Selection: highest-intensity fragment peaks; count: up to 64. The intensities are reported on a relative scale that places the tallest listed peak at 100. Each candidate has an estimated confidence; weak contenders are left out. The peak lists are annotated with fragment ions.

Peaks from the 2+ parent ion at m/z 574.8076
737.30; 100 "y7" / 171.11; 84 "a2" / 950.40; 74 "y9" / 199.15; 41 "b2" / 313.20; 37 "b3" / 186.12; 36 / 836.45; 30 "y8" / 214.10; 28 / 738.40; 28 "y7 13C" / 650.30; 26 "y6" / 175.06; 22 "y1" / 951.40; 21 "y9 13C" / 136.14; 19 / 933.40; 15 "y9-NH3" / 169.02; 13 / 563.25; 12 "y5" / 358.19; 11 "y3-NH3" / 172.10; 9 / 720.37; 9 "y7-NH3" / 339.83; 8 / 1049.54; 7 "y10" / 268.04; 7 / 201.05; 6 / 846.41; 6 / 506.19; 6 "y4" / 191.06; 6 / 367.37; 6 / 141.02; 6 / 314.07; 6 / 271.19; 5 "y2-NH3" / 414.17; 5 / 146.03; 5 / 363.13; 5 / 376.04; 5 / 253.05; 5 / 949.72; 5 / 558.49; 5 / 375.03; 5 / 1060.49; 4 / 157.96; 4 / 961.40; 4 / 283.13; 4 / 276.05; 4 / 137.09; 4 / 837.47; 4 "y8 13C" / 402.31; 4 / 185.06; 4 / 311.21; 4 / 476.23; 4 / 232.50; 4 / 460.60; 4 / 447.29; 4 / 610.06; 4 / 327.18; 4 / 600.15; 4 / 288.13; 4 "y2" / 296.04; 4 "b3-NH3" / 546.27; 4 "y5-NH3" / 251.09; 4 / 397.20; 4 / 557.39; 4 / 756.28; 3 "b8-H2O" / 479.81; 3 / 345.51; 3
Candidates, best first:
1) VVNVSSGMSLR, 0.99
Mods: none
Formula: C47H85N15O16S
Calculated monoisotopic mass: 1147.6019 Da
Mass error: -1.1 ppm
Intensity explained: 66%
Cleavages seen: 9 of 10
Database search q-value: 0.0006
Protein's organism: Rattus norvegicus
Order taken from the database: M8-S9

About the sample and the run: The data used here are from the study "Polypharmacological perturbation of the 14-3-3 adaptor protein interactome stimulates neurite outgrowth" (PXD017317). Sample origin: Rattus norvegicus. Recorded for this sample: material: cortical neuron lysate; time: 7 days in vitro; extract: GST-14-3-3 epsilon pull-down. The peptides come from proteins digested with trypsin. What were the spectra measured on? Orbitrap Fusion. The fragment scans are low resolution (about ±0.5 m/z).